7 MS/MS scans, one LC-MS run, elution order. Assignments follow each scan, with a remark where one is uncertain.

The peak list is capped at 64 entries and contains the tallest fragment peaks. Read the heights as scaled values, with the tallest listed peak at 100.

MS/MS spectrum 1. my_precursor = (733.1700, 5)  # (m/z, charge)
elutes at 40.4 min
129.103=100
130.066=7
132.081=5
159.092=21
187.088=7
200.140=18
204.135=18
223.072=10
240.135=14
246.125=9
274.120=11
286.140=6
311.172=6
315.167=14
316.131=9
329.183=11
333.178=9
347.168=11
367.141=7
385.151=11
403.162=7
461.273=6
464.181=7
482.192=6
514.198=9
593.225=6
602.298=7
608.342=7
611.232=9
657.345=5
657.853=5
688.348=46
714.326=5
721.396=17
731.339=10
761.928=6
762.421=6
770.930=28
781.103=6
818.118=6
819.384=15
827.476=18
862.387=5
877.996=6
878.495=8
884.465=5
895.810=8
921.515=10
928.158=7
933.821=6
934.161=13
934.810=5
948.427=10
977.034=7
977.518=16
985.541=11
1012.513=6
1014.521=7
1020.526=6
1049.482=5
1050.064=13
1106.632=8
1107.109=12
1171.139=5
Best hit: AKESWEMNSEEKLEQSTIVKERGTVYFKEGK isolated at M+1 (45%); else AKESWEMN[+0.9840]SEEKLEQSTIVKERGTVYFKEGK (40%)
Either deamidation, or the instrument picked a heavier isotope.
Assigned peaks, taking the likeliest candidate: y1-H2O at 129.103 | Imm-W at 159.092 | b2 at 200.140 | y2 at 204.135 | internal SW-CO at 246.125 | internal SW at 274.120 | b3-H2O at 311.172 | y3-H2O at 315.167 | internal WE at 316.131 | b3 at 329.183 | y3 at 333.178 | internal ESW-H2O at 385.151 | internal ESW at 403.162 | y4 at 461.273 | b5 at 602.298 | y5 at 608.342 | y11^2+ at 657.345 | y11^2+ isotope at 657.853 | y12^2+ at 721.396 | b6 at 731.339 | y13-H2O^2+ at 761.928 | y13-NH3^2+ at 762.421 | y13^2+ at 770.930 | y14^2+ at 827.476 | b7 at 862.387 | y15^2+ at 877.996 | y15^2+ isotope at 878.495 | y23^3+ at 895.810 | y16^2+ at 921.515 | y24^3+ at 933.821 | y24^3+ isotope at 934.161 | y17-NH3^2+ at 977.034 | y17^2+ at 985.541 | y26^3+ at 1020.526 | y18^2+ at 1050.064

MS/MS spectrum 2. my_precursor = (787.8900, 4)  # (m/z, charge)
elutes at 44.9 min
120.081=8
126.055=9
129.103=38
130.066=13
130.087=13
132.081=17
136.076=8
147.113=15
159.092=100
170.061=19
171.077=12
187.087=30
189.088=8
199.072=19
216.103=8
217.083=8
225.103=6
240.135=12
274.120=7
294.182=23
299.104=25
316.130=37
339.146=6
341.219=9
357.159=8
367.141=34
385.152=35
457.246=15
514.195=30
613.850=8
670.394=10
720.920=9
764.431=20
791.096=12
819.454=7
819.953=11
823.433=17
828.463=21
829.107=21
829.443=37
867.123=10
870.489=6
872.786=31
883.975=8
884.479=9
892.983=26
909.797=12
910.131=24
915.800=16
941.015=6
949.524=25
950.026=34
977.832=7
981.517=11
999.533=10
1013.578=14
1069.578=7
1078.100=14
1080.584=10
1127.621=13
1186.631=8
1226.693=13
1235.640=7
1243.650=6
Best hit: ESWEMNSEEKLEQSTIVKERGTVYFK isolated at M+1 (85%); else ESWEMN[+0.9840]SEEKLEQSTIVKERGTVYFK (5%)
Either deamidation, or the instrument picked a heavier isotope.
Assigned peaks, taking the likeliest candidate: Imm-F at 120.081 | y1-H2O at 129.103 | y1-NH3 at 130.087 | Imm-Y at 136.076 | y1 at 147.113 | Imm-W at 159.092 | a2 at 189.088 | b2-H2O at 199.072 | b2 at 217.083 | internal SW at 274.120 | y2 at 294.182 | internal WE at 316.130 | b3-H2O at 385.152 | y3 at 457.246 | b4-H2O at 514.195 | y10^2+ at 613.850 | y11^2+ at 670.394 | y12^2+ at 720.920 | y13^2+ at 764.431 | y20^3+ at 791.096 | y14-H2O^2+ at 819.454 | y14-NH3^2+ at 819.953 | y14^2+ at 828.463 | y21^3+ at 829.107 | y21^3+ isotope at 829.443 | y7 at 870.489 | y22^3+ at 872.786 | y15-H2O^2+ at 883.975 | y15-NH3^2+ at 884.479 | y15^2+ at 892.983 | y23^3+ at 915.800 | y16-NH3^2+ at 941.015 | y16^2+ at 949.524 | y16^2+ isotope at 950.026 | y24^3+ at 977.832 | y8-H2O at 981.517 | y8 at 999.533 | y17^2+ at 1013.578 | y18-NH3^2+ at 1069.578 | y18^2+ at 1078.100 | y9 at 1127.621 | y10 at 1226.693

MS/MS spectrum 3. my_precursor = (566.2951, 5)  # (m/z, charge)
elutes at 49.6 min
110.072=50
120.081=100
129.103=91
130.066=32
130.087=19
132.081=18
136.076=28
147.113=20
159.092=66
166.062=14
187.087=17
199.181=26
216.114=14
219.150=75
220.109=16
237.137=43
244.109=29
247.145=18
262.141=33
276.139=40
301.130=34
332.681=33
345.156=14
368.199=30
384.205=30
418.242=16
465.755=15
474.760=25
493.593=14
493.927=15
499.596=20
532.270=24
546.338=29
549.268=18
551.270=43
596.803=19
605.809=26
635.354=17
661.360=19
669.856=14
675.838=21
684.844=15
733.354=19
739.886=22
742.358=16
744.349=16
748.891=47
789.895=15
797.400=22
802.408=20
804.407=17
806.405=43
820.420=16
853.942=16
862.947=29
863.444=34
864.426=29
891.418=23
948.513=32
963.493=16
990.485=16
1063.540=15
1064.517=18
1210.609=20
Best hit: VFVHYTGWLLDGTKFDSSLDRKDK (99%)
Assigned peaks: Imm-H at 110.072 | Imm-F at 120.081 | y1-H2O at 129.103 | y1-NH3 at 130.087 | Imm-Y at 136.076 | y1 at 147.113 | Imm-W at 159.092 | internal GW-CO at 216.114 | a2 at 219.150 | internal VH at 237.137 | internal GW at 244.109 | b2 at 247.145 | y2 at 262.141 | internal HY at 301.130 | internal TGW at 345.156 | internal FVH at 384.205 | y8-H2O^2+ at 465.755 | y8^2+ at 474.760 | y13^3+ at 499.596 | y9^2+ at 532.270 | y4 at 546.338 | y10-H2O^2+ at 596.803 | y10^2+ at 605.809 | y5 at 661.360 | y11^2+ at 669.856 | y13-H2O^2+ at 739.886 | y13^2+ at 748.891 | y14-H2O^2+ at 797.400 | b7 at 804.407 | y14^2+ at 806.405 | y15-H2O^2+ at 853.942 | y15^2+ at 862.947 | y15^2+ isotope at 863.444 | y8 at 948.513 | b8 at 990.485 | y9 at 1063.540 | y10 at 1210.609

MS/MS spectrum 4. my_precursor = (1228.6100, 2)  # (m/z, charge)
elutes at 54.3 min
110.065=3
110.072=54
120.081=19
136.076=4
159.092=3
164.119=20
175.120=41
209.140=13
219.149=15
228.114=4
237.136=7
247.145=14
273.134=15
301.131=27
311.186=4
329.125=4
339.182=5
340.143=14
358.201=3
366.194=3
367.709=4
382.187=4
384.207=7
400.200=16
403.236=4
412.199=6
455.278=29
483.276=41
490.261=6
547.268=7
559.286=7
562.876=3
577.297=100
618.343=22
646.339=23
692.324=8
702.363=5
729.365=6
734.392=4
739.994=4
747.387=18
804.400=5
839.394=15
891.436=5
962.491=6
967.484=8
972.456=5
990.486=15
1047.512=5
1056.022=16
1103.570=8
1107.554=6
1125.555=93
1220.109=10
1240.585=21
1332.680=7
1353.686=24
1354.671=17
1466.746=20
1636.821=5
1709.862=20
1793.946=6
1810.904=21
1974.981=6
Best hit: VFVHYTGWLLDGTKFDSSLDR (90%)
Assigned peaks: Imm-H at 110.072 | Imm-F at 120.081 | Imm-Y at 136.076 | Imm-W at 159.092 | y1 at 175.120 | internal VH-CO at 209.140 | a2 at 219.149 | internal VH at 237.136 | b2 at 247.145 | internal HY-CO at 273.134 | internal HY at 301.131 | internal FVH at 384.207 | internal VHY at 400.200 | y3 at 403.236 | a4 at 455.278 | b4 at 483.276 | y4 at 490.261 | internal FVHY at 547.268 | y5-H2O at 559.286 | y5 at 577.297 | a5 at 618.343 | b5 at 646.339 | y6 at 692.324 | b6-H2O at 729.365 | b6 at 747.387 | b7 at 804.400 | y7 at 839.394 | a8 at 962.491 | y8 at 967.484 | b8 at 990.486 | y18-NH3^2+ at 1047.512 | y18^2+ at 1056.022 | b9 at 1103.570 | y10-H2O at 1107.554 | y10 at 1125.555 | prec-NH3^2+ at 1220.109 | y11 at 1240.585 | y12 at 1353.686 | y13 at 1466.746 | y15 at 1709.862 | y16 at 1810.904

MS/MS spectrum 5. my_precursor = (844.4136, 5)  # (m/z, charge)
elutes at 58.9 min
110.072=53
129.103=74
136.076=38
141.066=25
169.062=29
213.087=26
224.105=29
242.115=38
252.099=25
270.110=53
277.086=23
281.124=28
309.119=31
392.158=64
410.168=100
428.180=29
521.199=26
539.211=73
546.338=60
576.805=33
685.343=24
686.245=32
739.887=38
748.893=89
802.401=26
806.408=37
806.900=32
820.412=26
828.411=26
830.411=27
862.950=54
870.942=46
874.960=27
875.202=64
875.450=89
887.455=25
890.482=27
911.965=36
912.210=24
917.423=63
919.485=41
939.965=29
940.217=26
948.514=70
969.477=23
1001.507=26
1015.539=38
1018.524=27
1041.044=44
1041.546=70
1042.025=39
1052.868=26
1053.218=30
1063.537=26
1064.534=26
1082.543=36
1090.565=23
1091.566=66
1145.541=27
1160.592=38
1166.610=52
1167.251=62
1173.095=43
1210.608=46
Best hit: EGTGTEMPM[+15.9949]IGDRVFVHYTGWLLDGTKFDSSLDRKDK (45%); else EGTGTEM[+15.9949]PMIGDRVFVHYTGWLLDGTKFDSSLDRKDK (40%)
Too few site-determining ions to place the modification firmly.
Assigned peaks, taking the likeliest candidate: Imm-H at 110.072 | y1-H2O at 129.103 | Imm-Y at 136.076 | b2-H2O at 169.062 | b3-H2O at 270.110 | b5-H2O at 428.180 | y4 at 546.338 | y13-H2O^2+ at 739.887 | y13^2+ at 748.893 | y14^2+ at 806.408 | y15^2+ at 862.950 | y16^2+ at 919.485 | y8 at 948.514 | y18^2+ at 1041.044 | y18^2+ isotope at 1041.546 | y9 at 1063.537 | y9 isotope at 1064.534 | y19^2+ at 1091.566 | y20^2+ at 1173.095 | y10 at 1210.608

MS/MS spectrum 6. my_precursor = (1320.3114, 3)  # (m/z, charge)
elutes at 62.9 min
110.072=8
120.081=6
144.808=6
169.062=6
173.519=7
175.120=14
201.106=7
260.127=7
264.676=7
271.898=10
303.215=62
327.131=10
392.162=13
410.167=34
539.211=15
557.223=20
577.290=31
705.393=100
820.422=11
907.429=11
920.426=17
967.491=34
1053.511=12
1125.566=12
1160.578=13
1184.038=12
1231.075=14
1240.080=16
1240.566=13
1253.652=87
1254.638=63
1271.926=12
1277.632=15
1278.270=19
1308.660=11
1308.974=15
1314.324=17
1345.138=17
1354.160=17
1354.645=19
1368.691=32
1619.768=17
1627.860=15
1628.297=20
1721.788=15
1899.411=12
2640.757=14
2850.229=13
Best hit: EGTGTEMPMIGDRVFVHYTGWLLDGTKFDSSLDRK (60%)
Assigned peaks: Imm-H at 110.072 | Imm-F at 120.081 | b2-H2O at 169.062 | a3 at 260.127 | y2 at 303.215 | b4-H2O at 327.131 | b6-H2O at 557.223 | y6 at 705.393 | y7 at 820.422 | b17-H2O^2+ at 920.426 | y8 at 967.491 | b22-NH3^2+ at 1231.075 | y11 at 1253.652 | prec-H2O^3+ at 1314.324 | b24-NH3^2+ at 1345.138 | y12 at 1368.691

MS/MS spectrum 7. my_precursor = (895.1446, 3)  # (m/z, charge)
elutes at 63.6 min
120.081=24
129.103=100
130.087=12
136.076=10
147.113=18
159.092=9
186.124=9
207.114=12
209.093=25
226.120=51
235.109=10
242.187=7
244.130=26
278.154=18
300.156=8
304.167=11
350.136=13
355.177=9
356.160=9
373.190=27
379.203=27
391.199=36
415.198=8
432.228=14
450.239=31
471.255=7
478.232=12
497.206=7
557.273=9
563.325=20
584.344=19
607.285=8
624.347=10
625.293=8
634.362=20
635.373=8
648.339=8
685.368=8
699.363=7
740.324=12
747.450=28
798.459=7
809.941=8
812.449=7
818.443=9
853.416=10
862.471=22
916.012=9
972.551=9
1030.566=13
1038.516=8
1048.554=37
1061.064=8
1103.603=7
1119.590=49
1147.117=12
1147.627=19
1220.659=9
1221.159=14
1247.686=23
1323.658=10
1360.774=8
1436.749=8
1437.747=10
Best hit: DKFSFDLGKGEVIKAWDIAIATMK (99%)
Assigned peaks: Imm-F at 120.081 | y1-H2O at 129.103 | y1-NH3 at 130.087 | y1 at 147.113 | Imm-W at 159.092 | internal GK at 186.124 | internal FS-CO at 207.114 | b2-H2O at 226.120 | internal FS at 235.109 | internal IK at 242.187 | b2 at 244.130 | y2 at 278.154 | internal DIA at 300.156 | internal SFD at 350.136 | b3-H2O at 373.190 | y3 at 379.203 | b3 at 391.199 | internal WDI at 415.198 | y4-H2O at 432.228 | y4 at 450.239 | b4 at 478.232 | internal FSFD at 497.206 | y5 at 563.325 | b5-H2O at 607.285 | y11^2+ at 624.347 | y6 at 634.362 | b6 at 740.324 | y7 at 747.450 | b15^2+ at 818.443 | b7 at 853.416 | y8 at 862.471 | y17^2+ at 916.012 | y18^2+ at 972.551 | y9 at 1048.554 | b19^2+ at 1061.064 | y20^2+ at 1103.603 | y10 at 1119.590 | y21^2+ at 1147.117 | y21^2+ isotope at 1147.627 | y22^2+ at 1220.659 | y22^2+ isotope at 1221.159 | y11 at 1247.686 | b12 at 1323.658 | y12 at 1360.774 | b13 at 1436.749 | b13 isotope at 1437.747

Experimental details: Sample from Homo sapiens. Digestion protease: trypsin. How were the ions fragmented? By HCD.